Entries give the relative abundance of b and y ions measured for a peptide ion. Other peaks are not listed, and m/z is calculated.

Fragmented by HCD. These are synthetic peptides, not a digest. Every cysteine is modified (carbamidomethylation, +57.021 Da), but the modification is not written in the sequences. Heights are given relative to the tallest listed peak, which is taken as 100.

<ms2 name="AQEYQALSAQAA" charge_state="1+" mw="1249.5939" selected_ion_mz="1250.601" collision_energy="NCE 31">
<mz>962.458 891.421 804.389 691.305 631.341 620.267 492.209 329.146 200.103</mz>
<int>19 15 36 85 12 45 78 95 100</int>
<ann>"b9" "b8" "b7" "b6" "y7" "b5" "b4" "b3" "b2"</ann>
</ms2>

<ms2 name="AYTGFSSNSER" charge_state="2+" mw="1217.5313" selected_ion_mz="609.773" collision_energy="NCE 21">
<mz>984.438 883.390 826.369 679.301 627.277 592.269 574.254 540.245 505.237 492.723 442.199 413.688 393.177 391.194 336.155 304.162 235.108 175.119</mz>
<int>75 61 26 71 7 33 14 16 8 100 1 7 8 4 33 3 55 3</int>
<ann>"y9" "y8" "y7" "y6" "b6" "y5" "y10++" "b5" "y4" "y9++" "y8++" "y7++" "b4" "y3" "b3" "y2" "b2" "y1"</ann>
</ms2>

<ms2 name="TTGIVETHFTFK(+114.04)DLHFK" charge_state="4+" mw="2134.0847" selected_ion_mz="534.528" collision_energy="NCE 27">
<mz>1149.605 967.002 938.491 901.489 881.949 832.415 767.894 717.370 678.686 648.840 645.004 625.997 588.302 575.306 555.279 544.324 524.782 512.265 472.277 451.248 431.240 294.181 260.124 203.103 147.113</mz>
<int>5 4 4 6 100 40 24 13 6 10 45 16 45 8 6 11 4 10 5 3 7 9 3 30 11</int>
<ann>"y8" "y15++" "y14++" "y6" "y13++" "y12++" "y11++" "y10++" "y16+++" "y9++" "y15+++" "y14+++" "y13+++" "y8++" "y12+++" "y4" "y7++" "y11+++" "b5" "y6++" "y3" "y2" "b3" "b2" "y1"</ann>
</ms2>

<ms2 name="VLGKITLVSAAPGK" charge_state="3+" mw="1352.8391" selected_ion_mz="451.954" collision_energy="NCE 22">
<mz>956.578 843.493 824.560 742.446 725.492 629.362 627.893 612.408 571.351 530.293 511.360 456.300 443.261 412.784 372.224 363.250 315.184 306.708 301.187 265.650 213.160 147.113</mz>
<int>5 7 11 3 65 22 37 18 72 100 2 4 20 6 22 8 11 1 35 17 19 1</int>
<ann>"y10" "y9" "b8" "y8" "b7" "y7" "y13++" "b6" "y12++" "y6" "b5" "b9++" "y5" "b8++" "y4" "b7++" "y7++" "b6++" "y3" "y6++" "b2" "y1"</ann>
</ms2>

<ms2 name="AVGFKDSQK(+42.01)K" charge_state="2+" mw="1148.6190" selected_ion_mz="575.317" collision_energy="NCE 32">
<mz>1003.521 979.521 922.499 833.415 775.431 647.336 618.325 539.798 532.309 490.264 461.753 388.219 375.203 317.218 228.134 171.113 147.113</mz>
<int>8 83 8 24 50 67 8 35 32 100 8 19 6 31 27 89 36</int>
<ann>"b9" "y8" "y7" "b8" "y6" "y5" "b6" "y9++" "y4" "y8++" "y7++" "y6++" "b4" "y2" "b3" "b2" "y1"</ann>
</ms2>

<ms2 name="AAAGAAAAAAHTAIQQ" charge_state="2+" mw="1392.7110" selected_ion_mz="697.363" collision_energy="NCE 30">
<mz>1251.644 1247.649 1180.607 1123.585 1119.591 1052.548 1006.506 981.511 935.469 910.474 839.437 834.422 768.400 697.363 626.326 624.328 560.304 555.289 503.757 484.251 468.238 459.256 413.214 388.219 342.177 275.135 271.140 214.119 147.076 143.081</mz>
<int>6 39 19 16 95 69 50 81 20 71 42 12 26 46 15 4 9 31 6 59 5 2 95 12 100 60 82 22 82 33</int>
<ann>"y14" "b15" "y13" "y12" "b14" "y11" "b13" "y10" "b12" "y9" "y8" "b11" "y7" "y6" "b9" "b15++" "y5" "b8" "b13++" "b7" "b12++" "y4" "b6" "y3" "b5" "y2" "b4" "b3" "y1" "b2"</ann>
</ms2>

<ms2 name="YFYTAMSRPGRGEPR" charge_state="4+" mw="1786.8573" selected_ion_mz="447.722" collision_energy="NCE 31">
<mz>739.370 657.838 614.337 607.315 571.796 542.272 506.276 493.249 458.236 438.895 405.212 401.214 384.709 311.139 272.172 175.119</mz>
<int>1 11 2 8 3 47 2 100 1 19 4 1 3 6 33 8</int>
<ann>"y13++" "y12++" "y5" "y11++" "y10++" "y14+++" "y9++" "y13+++" "y4" "y12+++" "y11+++" "y3" "y7++" "b2" "y2" "y1"</ann>
</ms2>

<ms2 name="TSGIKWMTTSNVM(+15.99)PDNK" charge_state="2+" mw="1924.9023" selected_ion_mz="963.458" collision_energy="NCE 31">
<mz>1453.681 1439.629 1306.646 1253.550 1122.510 1021.462 920.414 905.455 833.382 804.407 784.366 719.339 673.367 620.271 487.287 473.235 376.183 359.193 261.156 246.108 189.087 147.113</mz>
<int>6 15 6 17 17 10 12 4 4 15 15 4 27 17 6 100 4 25 44 29 4 4</int>
<ann>"b13" "y12" "b12" "y11" "y10" "y9" "y8" "b8" "y7" "b7" "y13++" "y6" "b6" "y5" "b5" "y4" "y3" "b4" "y2" "b3" "b2" "y1"</ann>
</ms2>

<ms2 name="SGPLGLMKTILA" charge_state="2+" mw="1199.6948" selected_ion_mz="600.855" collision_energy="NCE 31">
<mz>998.570 885.486 846.512 789.490 784.439 676.406 545.366 528.828 525.303 443.247 412.219 355.198 242.114 203.139</mz>
<int>80 67 54 11 19 33 16 38 18 18 22 15 71 100</int>
<ann>"b10" "b9" "y8" "y7" "b8" "y6" "y5" "y10++" "b6" "b9++" "b5" "b4" "b3" "y2"</ann>
</ms2>

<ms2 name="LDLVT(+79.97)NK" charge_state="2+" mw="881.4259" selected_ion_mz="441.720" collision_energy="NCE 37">
<mz>769.349 441.271 342.202 261.156 229.118 147.113</mz>
<int>7 22 5 61 100 23</int>
<ann>"y6" "b4" "b3" "y2" "b2" "y1"</ann>
</ms2>

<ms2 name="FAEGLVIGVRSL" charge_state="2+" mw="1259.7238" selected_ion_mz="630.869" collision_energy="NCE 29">
<mz>1113.663 1042.625 913.583 856.561 787.435 743.477 730.413 644.409 617.329 531.325 521.806 518.261 474.303 405.177 375.235 348.155 219.134 219.113 132.102</mz>
<int>8 33 38 14 2 86 3 100 20 83 2 22 9 15 15 13 4 54 10</int>
<ann>"y11" "y10" "y9" "y8" "b8" "y7" "b7" "y6" "b6" "y5" "b10++" "b5" "y4" "b4" "y3" "b3" "y2" "b2" "y1"</ann>
</ms2>

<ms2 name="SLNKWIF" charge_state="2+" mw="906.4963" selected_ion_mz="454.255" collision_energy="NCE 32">
<mz>742.425 707.388 629.341 593.345 465.250 443.261 315.166 279.170 201.123 166.086</mz>
<int>19 17 69 6 4 25 11 8 30 100</int>
<ann>"b6" "y5" "b5" "y4" "y3" "b4" "b3" "y2" "b2" "y1"</ann>
</ms2>